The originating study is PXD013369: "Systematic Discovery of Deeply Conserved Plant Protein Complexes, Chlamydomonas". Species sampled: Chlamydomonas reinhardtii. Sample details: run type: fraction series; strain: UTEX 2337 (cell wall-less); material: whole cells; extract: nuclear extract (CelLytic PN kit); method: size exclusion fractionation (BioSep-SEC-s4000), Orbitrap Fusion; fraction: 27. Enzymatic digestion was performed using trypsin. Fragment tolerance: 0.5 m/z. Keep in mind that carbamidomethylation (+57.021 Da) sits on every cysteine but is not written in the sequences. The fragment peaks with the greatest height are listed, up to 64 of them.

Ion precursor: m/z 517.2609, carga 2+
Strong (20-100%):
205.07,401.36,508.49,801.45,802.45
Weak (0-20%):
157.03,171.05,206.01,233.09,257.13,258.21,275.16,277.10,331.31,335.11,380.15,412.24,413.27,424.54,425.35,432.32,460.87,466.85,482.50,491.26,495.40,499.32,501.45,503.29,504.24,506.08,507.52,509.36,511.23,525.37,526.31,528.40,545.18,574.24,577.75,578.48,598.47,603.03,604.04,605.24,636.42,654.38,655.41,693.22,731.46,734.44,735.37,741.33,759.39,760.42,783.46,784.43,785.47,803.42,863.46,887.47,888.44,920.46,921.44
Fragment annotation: 205.07 [a2] | 233.09 [b2] | 257.13 [y2-18] | 258.21 [y2-17] | 275.16 [y2] | 380.15 [b3] | 401.36 [y6(2+)] | 412.24 [y3] | 413.27 [y3 13C] | 466.85 [y7(2+)] | 491.26 [b4-18] | 508.49 [precursor-18(2+)] | 525.37 [y4] | 526.31 [y4 13C] | 636.42 [y5-18] | 654.38 [y5] | 655.41 [y5 13C] | 741.33 [b6-18] | 759.39 [b6] | 760.42 [b6 13C] | 783.46 [y6-18] | 784.43 [y6-17] | 785.47 [y6-17 13C] | 801.45 [y6] | 802.45 [y6 13C] | 887.47 [b7] | 888.44 [b7 13C]
Suggested sequence: TMFELHQK
How sure: 99%
Close rivals: none found
PTMs: none
Share of listed intensity explained: 73%
Cleavages seen: 7 of 7
From protein: Eukaryotic translation initiation factor 3 subunit F (CHLRE_16g654500v5, A0A2K3CT30)
Measured neutral mass: 1032.507 Da
Residues whose order the peaks leave open: none